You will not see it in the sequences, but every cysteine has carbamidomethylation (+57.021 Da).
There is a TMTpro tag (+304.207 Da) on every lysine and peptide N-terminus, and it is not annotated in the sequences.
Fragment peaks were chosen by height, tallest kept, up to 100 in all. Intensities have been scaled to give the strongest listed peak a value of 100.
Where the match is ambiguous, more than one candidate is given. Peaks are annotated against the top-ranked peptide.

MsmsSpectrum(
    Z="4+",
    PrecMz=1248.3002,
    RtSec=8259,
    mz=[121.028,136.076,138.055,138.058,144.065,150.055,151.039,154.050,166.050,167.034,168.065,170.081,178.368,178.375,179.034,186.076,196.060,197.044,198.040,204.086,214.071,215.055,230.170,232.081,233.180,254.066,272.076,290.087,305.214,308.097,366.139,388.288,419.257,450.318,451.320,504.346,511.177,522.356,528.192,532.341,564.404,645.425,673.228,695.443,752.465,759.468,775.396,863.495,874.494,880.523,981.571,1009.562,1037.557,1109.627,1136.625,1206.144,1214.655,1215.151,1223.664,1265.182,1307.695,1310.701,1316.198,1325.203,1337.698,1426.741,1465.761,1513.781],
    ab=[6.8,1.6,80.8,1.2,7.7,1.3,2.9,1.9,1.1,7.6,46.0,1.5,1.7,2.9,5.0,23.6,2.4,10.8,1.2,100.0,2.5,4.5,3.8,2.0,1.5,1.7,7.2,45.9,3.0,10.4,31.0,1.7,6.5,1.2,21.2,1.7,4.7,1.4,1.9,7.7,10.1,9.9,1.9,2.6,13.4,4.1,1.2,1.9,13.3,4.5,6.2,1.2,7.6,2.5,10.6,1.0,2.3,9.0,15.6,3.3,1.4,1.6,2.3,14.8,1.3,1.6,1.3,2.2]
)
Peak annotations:
451.320: y1
564.404: y2
695.443: y3
752.465: y4
880.523: y5
981.571: y6
1109.627: y7
1310.701: y9
419.257: b1
532.341: b2
645.425: b3
759.468: b4
874.494: b5
1037.557: b6
1136.625: b7
1223.664: b8
1337.698: b9
1465.761: b10
863.495: y5-NH3
504.346: a2
1009.562: a6
138.055: oxonium HexNAc fragment
144.065: oxonium HexNAc fragment
168.065: oxonium HexNAc-2H2O
186.076: oxonium HexNAc-H2O
204.086: oxonium HexNAc
290.087: oxonium NeuGc-H2O
308.097: oxonium NeuGc
366.139: oxonium HexHexNAc
528.192: oxonium Hex2HexNAc
1325.203: Y1++
1426.741: Y2++
136.076: immonium Y
305.214: whole tag
Sequence: NLINDYVSN(+2543.85)QTQGMIK - very likely
Modifications: an N-glycan of composition HexNAc4Hex5NeuGc3 on N9 | Error: +0.2 ppm | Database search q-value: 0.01 | Source protein: Serine protease inhibitor A3K (Serpina3k, P07759) | Position in protein: 177-192 | Species: Mus musculus | Observed mass: 4989.172 Da

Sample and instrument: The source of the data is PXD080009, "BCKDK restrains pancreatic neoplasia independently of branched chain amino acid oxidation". Sample organism: Mus musculus. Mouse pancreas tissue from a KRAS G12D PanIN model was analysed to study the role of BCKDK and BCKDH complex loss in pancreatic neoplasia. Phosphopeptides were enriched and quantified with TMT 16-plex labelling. The sample: material: pancreas tissue; extract: phosphopeptide enrichment (Fe-NTA). Protein cleavage by trypsin. Recorded with HCD fragmentation (instrument: Orbitrap Fusion Lumos).